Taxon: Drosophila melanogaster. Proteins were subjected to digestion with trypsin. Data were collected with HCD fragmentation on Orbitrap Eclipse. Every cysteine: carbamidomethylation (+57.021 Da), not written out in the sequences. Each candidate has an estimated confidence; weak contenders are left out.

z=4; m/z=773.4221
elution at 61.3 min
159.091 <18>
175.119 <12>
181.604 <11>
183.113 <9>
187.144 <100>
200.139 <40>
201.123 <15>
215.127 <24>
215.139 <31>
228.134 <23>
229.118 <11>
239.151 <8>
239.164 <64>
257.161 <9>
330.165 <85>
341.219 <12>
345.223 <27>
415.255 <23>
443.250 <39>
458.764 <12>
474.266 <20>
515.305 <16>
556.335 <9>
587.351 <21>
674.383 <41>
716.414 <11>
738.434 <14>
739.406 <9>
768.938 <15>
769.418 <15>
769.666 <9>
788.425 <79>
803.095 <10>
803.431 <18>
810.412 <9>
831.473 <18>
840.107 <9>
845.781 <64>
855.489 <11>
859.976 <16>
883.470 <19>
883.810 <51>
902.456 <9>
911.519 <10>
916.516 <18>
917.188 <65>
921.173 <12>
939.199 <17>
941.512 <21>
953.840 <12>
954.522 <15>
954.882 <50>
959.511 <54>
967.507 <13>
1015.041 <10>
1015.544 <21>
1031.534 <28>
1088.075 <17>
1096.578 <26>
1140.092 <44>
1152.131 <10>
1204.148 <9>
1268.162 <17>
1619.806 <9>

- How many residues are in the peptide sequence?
  Peptide length = 27 residues.

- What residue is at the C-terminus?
  R, that is, arginine.

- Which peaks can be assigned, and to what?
    175.119 y1 +R
  345.223 y3 +GI
  474.266 y4 +E
  587.351 y5 +L
  674.383 y6 +S
  788.425 y7 +N
  916.516 y8 +K
  458.764 y8++
  515.305 y9++ +L
  859.976 y15++
  941.512 y16++ +Y
  1015.041 y17++ +F
  1096.578 y18++ +Y
  1140.092 y19++ +S
  1204.148 y20++ +K
  803.095 y20+++
  1268.162 y22++ +GA
  845.781 y22+++
  883.470 y23+++ +I
  921.173 y24+++ +L
  959.511 y25+++ +D
  215.139 b2 +TL
  330.165 b3 +D
  443.250 b4 +L
  556.335 b5 +I
  1031.534 b18++
  1088.075 b19++ +L
  1152.131 b20++ +K
  187.144 a2
  415.255 a4
  183.113 int. SL-H2O
  200.139 int. AK
  201.123 int. SL
  229.118 int. LD
  257.161 int. GAK
  803.431 y20+++ isotope
  883.810 y23+++ isotope
  1015.544 y17++ isotope

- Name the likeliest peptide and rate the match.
  TLDLIGAKSYFYFSRVAELKNSLEGIR 99%

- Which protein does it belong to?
  Probable 26S proteasome non-ATPase regulatory subunit 3 (Rpn3, P25161), residues 163 to 189; it is shared, with other genes numbering 1.

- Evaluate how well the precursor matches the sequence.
  Error in ppm: +1.4 (calculated m/z 773.4210).

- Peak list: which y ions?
  y1, y3, y4, y5, y6, y7, y8, y9, y15, y16, y17, y18, y19, y20, y22, y23, y24 and y25.

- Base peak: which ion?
  Assignment for m/z 187.144: a2, i.e. the first 2 residues (TL), charge 1+, minus CO.